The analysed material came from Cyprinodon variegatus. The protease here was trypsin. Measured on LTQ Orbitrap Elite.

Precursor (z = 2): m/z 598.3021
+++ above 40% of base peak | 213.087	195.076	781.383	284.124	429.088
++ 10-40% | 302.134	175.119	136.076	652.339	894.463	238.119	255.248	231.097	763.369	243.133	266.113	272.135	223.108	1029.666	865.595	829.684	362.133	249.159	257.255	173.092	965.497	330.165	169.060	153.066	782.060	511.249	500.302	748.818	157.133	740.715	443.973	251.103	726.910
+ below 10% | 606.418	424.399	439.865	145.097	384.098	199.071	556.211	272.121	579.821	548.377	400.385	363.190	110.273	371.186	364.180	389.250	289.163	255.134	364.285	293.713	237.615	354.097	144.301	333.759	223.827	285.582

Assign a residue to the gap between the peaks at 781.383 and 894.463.
Taking the difference yields 113.080, in agreement with leucine or isoleucine (L/I), residue mass 113.084.

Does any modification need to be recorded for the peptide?
Yes, the peptide is modified: acetylation on the N-terminus.

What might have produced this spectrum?
#1 (ac)-STALESYINR | 99%

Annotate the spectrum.
* 136.076 = immonium Y
* 145.097 = TA-28 internal
* 173.092 = TA internal
* 175.119 = y(1)
* 213.087 = b(2)-18
* 223.108 = SY-28 internal
* 231.097 = b(2)
* 243.133 = LE internal
* 251.103 = SY internal
* 272.135 = y(2)-17
* 284.124 = b(3)-18
* 289.163 = y(2)
* 302.134 = b(3)
* 330.165 = LES internal
* 652.339 = y(5)
* 763.369 = y(6)-18
* 781.383 = y(6)
* 894.463 = y(7)
* 965.497 = y(8)